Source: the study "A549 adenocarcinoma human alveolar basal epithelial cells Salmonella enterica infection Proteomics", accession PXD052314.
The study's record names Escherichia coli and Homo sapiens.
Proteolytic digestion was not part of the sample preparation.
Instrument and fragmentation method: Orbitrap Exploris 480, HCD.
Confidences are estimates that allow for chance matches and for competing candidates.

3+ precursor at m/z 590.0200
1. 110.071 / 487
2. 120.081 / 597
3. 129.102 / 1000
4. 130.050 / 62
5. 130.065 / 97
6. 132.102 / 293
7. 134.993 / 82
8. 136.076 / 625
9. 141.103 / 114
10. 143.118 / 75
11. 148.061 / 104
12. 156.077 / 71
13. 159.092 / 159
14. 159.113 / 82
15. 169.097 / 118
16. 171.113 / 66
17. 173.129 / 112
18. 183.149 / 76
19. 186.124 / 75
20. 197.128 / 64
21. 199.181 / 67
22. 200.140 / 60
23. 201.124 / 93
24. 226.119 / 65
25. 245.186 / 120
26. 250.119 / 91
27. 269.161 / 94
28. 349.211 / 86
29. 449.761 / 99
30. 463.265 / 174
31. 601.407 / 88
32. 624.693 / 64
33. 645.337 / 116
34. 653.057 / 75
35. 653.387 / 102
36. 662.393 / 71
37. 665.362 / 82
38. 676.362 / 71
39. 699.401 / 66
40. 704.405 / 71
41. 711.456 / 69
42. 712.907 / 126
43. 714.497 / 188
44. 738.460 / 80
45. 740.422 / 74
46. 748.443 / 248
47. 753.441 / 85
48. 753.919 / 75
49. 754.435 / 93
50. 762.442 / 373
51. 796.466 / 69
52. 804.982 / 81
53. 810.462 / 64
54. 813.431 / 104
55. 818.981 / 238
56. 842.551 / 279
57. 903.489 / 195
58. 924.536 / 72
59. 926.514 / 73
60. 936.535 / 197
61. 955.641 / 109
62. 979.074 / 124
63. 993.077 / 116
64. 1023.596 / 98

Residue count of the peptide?
15 residues long.

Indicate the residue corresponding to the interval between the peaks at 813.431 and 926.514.
That is a gap of 113.083, so it matches leucine or isoleucine (L/I) (residue mass 113.084).

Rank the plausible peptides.
KDKWSPALQIRTVLL [99%]

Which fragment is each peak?
y1+ = 132.102, imm(W) = 159.092, b2-H2O+ = 226.119, y2+ = 245.186, y5+ = 601.407, b5+ = 645.337, b11-H2O++ = 653.387, b11++ = 662.393, b12-NH3++ = 704.405, b12++ = 712.907, y6+ = 714.497, b13-H2O++ = 753.441, b13-NH3++ = 753.919, b13++ = 762.442, b14-NH3++ = 810.462, b7+ = 813.431, b14++ = 818.981, y7+ = 842.551, b8+ = 926.514, y8+ = 955.641

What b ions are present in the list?
b5, b7, b8, b11, b12, b13 and b14.

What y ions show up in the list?
y1, y2, y5, y6, y7 and y8.